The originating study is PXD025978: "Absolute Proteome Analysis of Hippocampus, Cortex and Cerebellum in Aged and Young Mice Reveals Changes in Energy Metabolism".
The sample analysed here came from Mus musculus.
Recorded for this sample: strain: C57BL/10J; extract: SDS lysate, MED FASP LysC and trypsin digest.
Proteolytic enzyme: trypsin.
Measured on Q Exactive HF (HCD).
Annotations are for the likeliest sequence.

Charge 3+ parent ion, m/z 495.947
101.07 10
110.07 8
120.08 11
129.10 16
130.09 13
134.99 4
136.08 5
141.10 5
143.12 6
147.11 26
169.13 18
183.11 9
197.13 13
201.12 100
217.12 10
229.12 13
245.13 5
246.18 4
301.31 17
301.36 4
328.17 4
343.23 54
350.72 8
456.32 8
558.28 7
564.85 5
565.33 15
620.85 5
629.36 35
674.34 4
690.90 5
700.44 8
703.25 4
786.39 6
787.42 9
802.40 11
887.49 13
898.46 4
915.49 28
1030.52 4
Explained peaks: 101.07 imm. Q; 120.08 imm. F; 129.10 y1-H2O; 130.09 y1-NH3; 147.11 y1; 169.13 internal PV-CO; 197.13 internal PV; 201.12 a2; 229.12 b2; 245.13 internal PF; 246.18 y2; 343.23 y3; 350.72 y6++; 456.32 y4; 565.33 y10++; 620.85 y11-NH3++; 629.36 y11++; 700.44 y6; 786.39 b7; 1030.52 b9
Proposed peptides:
1. DLQVRACPFLPVK	firm
Elemental formula: C68H112N18O17S
Matched intensity: 70%
Source protein: Intermembrane lipid transfer protein VPS13A (Vps13a, Q5H8C4)
Observed mass: 1484.819 Da